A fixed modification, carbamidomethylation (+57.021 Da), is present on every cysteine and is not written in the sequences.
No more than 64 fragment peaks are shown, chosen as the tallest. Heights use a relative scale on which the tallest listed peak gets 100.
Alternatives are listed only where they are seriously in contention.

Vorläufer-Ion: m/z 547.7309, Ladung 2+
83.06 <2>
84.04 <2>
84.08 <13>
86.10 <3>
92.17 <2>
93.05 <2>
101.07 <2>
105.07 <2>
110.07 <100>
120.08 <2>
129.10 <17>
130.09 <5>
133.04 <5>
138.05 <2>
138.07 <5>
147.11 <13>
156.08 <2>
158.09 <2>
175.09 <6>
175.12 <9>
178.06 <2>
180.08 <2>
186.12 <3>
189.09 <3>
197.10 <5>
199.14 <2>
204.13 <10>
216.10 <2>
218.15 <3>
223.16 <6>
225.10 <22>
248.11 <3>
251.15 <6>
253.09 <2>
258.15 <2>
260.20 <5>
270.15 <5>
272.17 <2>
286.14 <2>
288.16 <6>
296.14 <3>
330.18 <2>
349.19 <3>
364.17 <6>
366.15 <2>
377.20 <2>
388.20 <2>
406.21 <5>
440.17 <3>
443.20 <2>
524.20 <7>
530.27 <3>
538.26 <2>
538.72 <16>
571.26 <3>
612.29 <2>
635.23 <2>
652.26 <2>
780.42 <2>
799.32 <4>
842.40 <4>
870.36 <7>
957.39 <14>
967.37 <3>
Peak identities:
m/z 147.11: y1+
m/z 204.13: y2+
m/z 364.17: y3+
m/z 524.20: y4+
m/z 652.26: y5+
m/z 799.32: y6+
m/z 870.36: y7+
m/z 957.39: y8+
m/z 225.10: b2+
m/z 296.14: b3+
m/z 443.20: b4+
m/z 571.26: b5+
m/z 286.14: b5++
m/z 366.15: b6++
m/z 129.10: y1-H2O+
m/z 130.09: y1-NH3+
m/z 186.12: y2-H2O+
m/z 635.23: y5-NH3+
m/z 197.10: a2+
m/z 538.72: prec-H2O++
m/z 84.04: immonium Q-NH3
m/z 84.08: immonium K-NH3
m/z 101.07: immonium Q
m/z 110.07: immonium H
m/z 120.08: immonium F
m/z 133.04: immonium C(cam)
Candidates, best first: {"HSAFQCCGK": "99%"}
Mods: only the fixed ones; Chemical formula: C44H67N15O14S2; Error: +3.6 ppm; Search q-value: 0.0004; Protein's organism: Mus musculus; Measured neutral mass: 1093.447 Da; Cleavage: one end was not made by the enzyme

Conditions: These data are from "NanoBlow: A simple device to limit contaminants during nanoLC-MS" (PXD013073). The sample under study is from Mus musculus. Digestion of the proteins employed trypsin. Fragmentation was carried out by HCD, with Q Exactive as the instrument.